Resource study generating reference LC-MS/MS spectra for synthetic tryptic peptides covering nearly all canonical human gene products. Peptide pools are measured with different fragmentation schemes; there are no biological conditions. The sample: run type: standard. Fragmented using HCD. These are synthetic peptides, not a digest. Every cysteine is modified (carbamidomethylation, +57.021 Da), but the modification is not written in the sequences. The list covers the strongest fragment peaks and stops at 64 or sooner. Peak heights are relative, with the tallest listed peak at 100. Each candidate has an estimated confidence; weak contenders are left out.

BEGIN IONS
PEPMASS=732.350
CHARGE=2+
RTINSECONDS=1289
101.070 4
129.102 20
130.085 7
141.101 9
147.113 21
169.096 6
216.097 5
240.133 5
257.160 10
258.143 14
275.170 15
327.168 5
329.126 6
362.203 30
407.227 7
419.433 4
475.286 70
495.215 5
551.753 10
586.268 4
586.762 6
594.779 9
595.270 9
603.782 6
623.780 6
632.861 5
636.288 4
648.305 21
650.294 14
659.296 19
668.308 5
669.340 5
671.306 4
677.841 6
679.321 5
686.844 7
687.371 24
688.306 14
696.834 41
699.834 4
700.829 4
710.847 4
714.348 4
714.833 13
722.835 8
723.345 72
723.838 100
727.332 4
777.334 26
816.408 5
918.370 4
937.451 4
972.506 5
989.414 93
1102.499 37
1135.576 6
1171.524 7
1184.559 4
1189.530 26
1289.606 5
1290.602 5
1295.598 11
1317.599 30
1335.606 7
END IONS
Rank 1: APCYREPDLSQK (secure)
Modifications: only the fixed ones | Cleavages seen: 10 of 11
Matched peaks: 101.070 is Imm-Q | 129.102 is y1-H2O | 130.085 is y1-NH3 | 141.101 is a2 | 147.113 is y1 | 169.096 is b2 | 216.097 is internal-SQ | 257.160 is y2-H2O | 258.143 is y2-NH3 | 275.170 is y2 | 329.126 is b3 | 362.203 is y3 | 475.286 is y4 | 495.215 is b8++ | 551.753 is b9++ | 586.268 is b10-H2O++ | 586.762 is b10-NH3++ | 595.270 is b10++ | 650.294 is b11-H2O++ | 659.296 is b11++ | 687.371 is y6 | 696.834 is y11++ | 723.345 is precursor-H2O++ | 723.838 is precursor-NH3++ | 777.334 is b6 | 816.408 is y7 | 972.506 is y8 | 989.414 is b8 | 1102.499 is b9 | 1135.576 is y9 | 1171.524 is b10-H2O | 1189.530 is b10 | 1295.598 is y10 | 1317.599 is b11